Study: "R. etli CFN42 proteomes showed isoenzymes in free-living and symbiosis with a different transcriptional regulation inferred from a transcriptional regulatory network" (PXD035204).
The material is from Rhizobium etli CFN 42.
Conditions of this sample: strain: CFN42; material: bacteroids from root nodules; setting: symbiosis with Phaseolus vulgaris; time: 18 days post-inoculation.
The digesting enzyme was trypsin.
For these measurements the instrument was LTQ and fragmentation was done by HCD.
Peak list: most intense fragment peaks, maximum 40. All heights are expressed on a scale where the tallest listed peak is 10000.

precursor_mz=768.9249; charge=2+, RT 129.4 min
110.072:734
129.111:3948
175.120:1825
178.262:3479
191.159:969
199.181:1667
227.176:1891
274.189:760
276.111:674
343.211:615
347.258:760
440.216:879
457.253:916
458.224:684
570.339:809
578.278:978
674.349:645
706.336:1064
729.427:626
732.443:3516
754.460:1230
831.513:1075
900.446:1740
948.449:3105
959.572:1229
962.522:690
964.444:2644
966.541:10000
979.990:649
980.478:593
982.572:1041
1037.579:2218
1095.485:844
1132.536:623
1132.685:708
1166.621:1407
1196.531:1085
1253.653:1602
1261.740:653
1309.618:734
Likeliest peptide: IGLSEAPDAIINPAR [0.99]
Mods: none
Formula: C67H113N19O22
Monoisotopic mass: 1535.8308 Da
Mass error: +2.9 ppm
Cleavages seen: 9 of 14
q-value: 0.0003
Protein: Probable L-iditol 2-dehydrogenase protein (RHE_CH02965, Q2K604)
Position in protein: 315-329
Protein's organism: Rhizobium etli
Assignments: y1 at 175.120; y3 at 343.211; y4 at 457.253; y5 at 570.339; y7 at 754.460; y9 at 966.541; y10 at 1037.579; y11 at 1166.621; y12 at 1253.653